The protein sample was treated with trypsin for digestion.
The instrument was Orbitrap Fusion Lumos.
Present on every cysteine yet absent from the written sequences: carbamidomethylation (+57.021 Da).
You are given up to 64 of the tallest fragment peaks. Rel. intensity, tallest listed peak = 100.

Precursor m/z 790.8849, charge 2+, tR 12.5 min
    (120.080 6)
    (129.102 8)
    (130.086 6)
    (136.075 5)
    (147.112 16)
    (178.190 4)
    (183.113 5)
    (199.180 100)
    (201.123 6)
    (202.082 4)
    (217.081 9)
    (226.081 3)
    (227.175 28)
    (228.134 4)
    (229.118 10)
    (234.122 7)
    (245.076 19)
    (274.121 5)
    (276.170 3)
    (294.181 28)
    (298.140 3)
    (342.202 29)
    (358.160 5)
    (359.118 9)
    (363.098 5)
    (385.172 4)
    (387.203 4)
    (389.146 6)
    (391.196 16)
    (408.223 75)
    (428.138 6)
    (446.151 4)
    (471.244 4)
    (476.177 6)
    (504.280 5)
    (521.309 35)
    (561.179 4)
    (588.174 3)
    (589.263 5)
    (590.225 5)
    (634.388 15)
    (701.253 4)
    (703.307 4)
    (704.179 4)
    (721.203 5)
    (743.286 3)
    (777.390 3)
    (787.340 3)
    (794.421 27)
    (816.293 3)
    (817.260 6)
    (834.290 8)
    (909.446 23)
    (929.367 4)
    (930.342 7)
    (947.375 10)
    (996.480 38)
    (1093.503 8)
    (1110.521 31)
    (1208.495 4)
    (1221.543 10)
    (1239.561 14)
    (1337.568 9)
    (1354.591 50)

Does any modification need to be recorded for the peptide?
No modifications to list.

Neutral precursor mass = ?
The m/z less the proton mass (1.00728), all multiplied by 2, is 1579.755 Da.

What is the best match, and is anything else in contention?
LLDENSDCLINFK (confidence 99%)

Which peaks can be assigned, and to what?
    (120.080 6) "immonium F"
    (129.102 8) "y1-H2O"
    (130.086 6) "y1-NH3"
    (136.075 5) "?"
    (147.112 16) "y1"
    (178.190 4) "?"
    (183.113 5) "?"
    (199.180 100) "a2"
    (201.123 6) "int. LD-CO"
    (202.082 4) "int. NS"
    (217.081 9) "int. DE-CO"
    (226.081 3) "?"
    (227.175 28) "b2"
    (228.134 4) "int. IN"
    (229.118 10) "int. LD"
    (234.122 7) "?"
    (245.076 19) "int. DE"
    (274.121 5) "int. CL"
    (276.170 3) "y2-H2O"
    (294.181 28) "y2"
    (298.140 3) "?"
    (342.202 29) "b3"
    (358.160 5) "int. LDE"
    (359.118 9) "int. DEN"
    (363.098 5) "int. SDC"
    (385.172 4) "?"
    (387.203 4) "int. CLI"
    (389.146 6) "int. DCL"
    (391.196 16) "y3-NH3"
    (408.223 75) "y3"
    (428.138 6) "?"
    (446.151 4) "int. DENS"
    (471.244 4) "b4"
    (476.177 6) "int. SDCL"
    (504.280 5) "y4-NH3"
    (521.309 35) "y4"
    (561.179 4) "?"
    (588.174 3) "?"
    (589.263 5) "?"
    (590.225 5) "?"
    (634.388 15) "y5"
    (701.253 4) "?"
    (703.307 4) "?"
    (704.179 4) "?"
    (721.203 5) "?"
    (743.286 3) "?"
    (777.390 3) "y6-NH3"
    (787.340 3) "b7"
    (794.421 27) "y6"
    (816.293 3) "?"
    (817.260 6) "?"
    (834.290 8) "?"
    (909.446 23) "y7"
    (929.367 4) "b8-H2O"
    (930.342 7) "b8-NH3"
    (947.375 10) "b8"
    (996.480 38) "y8"
    (1093.503 8) "y9-NH3"
    (1110.521 31) "y9"
    (1208.495 4) "?"
    (1221.543 10) "y10-H2O"
    (1239.561 14) "y10"
    (1337.568 9) "y11-NH3"
    (1354.591 50) "y11"

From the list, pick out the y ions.
y1, y2, y3, y4, y5, y6, y7, y8, y9, y10 and y11.